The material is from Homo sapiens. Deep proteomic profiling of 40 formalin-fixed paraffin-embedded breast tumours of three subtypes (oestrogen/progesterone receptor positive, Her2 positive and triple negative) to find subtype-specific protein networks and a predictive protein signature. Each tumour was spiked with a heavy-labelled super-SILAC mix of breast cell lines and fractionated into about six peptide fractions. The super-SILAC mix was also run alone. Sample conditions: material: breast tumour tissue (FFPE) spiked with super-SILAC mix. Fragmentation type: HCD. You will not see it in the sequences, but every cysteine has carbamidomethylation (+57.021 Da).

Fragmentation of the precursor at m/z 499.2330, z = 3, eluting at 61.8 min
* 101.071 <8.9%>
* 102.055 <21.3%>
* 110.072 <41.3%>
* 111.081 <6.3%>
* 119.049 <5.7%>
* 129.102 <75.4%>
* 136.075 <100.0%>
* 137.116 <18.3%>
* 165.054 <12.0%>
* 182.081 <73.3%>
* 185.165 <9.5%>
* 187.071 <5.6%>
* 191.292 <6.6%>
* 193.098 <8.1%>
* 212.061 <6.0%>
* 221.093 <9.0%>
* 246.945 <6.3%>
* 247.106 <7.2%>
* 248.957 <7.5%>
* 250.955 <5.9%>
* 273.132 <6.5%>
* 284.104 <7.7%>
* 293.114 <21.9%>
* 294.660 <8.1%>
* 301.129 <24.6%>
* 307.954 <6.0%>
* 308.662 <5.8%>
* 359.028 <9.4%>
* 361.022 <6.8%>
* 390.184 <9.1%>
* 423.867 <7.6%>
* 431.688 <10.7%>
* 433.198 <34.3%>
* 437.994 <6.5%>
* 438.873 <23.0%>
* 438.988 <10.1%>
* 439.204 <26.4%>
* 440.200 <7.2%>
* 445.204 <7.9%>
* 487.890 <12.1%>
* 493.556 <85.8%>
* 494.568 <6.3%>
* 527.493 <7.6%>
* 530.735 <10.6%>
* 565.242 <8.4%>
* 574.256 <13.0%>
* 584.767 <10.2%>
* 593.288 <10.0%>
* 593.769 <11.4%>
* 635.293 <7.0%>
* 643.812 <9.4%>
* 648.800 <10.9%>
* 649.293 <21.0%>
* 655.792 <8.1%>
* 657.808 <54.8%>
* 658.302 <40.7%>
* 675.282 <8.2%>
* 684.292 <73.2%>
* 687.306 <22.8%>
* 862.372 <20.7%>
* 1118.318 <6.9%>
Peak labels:
684.292  y12^2
129.102  y1-H2O
493.556  prec-NH3^3
102.055  imm E
110.072  imm H
136.075  imm Y
Best candidate: KAEM(ox)SYDASGRHK
Match probability: 0.60